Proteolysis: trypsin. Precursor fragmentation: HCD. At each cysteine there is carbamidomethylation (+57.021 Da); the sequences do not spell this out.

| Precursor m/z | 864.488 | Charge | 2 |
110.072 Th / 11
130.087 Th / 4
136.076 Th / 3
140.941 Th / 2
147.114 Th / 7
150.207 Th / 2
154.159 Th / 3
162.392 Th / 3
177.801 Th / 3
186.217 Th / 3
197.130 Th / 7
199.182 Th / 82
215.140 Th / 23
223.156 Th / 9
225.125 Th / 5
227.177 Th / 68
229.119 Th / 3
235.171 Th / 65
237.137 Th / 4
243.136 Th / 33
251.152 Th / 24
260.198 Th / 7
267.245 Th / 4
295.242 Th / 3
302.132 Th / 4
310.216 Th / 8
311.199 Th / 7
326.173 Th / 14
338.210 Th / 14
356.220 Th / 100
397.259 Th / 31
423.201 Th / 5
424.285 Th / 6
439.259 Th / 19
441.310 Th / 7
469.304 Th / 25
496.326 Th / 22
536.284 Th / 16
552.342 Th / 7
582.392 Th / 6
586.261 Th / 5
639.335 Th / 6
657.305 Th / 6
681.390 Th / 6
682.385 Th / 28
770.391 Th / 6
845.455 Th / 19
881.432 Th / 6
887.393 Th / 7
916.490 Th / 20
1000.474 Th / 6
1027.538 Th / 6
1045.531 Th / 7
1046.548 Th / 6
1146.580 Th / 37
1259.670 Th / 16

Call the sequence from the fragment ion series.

The neutral mass calculated from the precursor m/z 864.488 and charge 2+ is 1726.961 Da.

Series: y; read from: C-terminus; start: water plus a proton (19.018):
y1 147.114: +128.096 = K
y2 260.198: +113.084 = L/I
y3 397.259: +137.061 = H
y4 496.326: +99.067 = V
y6 682.385: +186.059 = a gap that fits A + D, or E + G (order open)
y7 845.455: +163.070 = Y
y8 916.490: +71.035 = A
y9 1045.531: +129.041 = E
y10 1146.580: +101.049 = T
y11 1259.670: +113.090 = L/I
Step from the last y ion to MH+: 468.30 = an unread stretch

b series, N-terminal residue first, counted from a proton (1.007):
b2 227.177: +226.170 = possibly L/I + L/I
b3 356.220: +129.043 = E
b4 469.304: +113.084 = L/I
b5 582.392: +113.088 = L/I

Reading, N- to C-terminus: [226.170]ELLTEAY[186.059]VHLK (unresolved stretches are given as masses). Leu and Ile weigh the same, so both are written L.

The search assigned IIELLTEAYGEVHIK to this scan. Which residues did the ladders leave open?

II weighs 226.168, for the gap of 226.170.
GE weighs 186.064, for the gap of 186.059.
Peptide mass: 1726.951 Da (calculated).

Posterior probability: 99%
Assignments: 147.114 [y1 +K], 260.198 [y2 +I], 397.259 [y3 +H], 496.326 [y4 +V], 682.385 [y6 +GE], 845.455 [y7 +Y], 916.490 [y8 +A], 1045.531 [y9 +E], 1146.580 [y10 +T], 1259.670 [y11 +L], 227.177 [b2 +II], 356.220 [b3 +E], 469.304 [b4 +L], 582.392 [b5 +L], 130.087 [y1-NH3], 338.210 [b3-H2O], 199.182 [a2], 441.310 [a4], 197.130 [internal LT-H2O], 215.140 [internal LT], 223.156 [internal HI-CO], 225.125 [internal IE-H2O], 229.119 [internal EV], 237.137 [internal VH], 243.136 [internal IE], 251.152 [internal HI], 423.201 [internal GEVH], 110.072 [immonium H], 136.076 [immonium Y]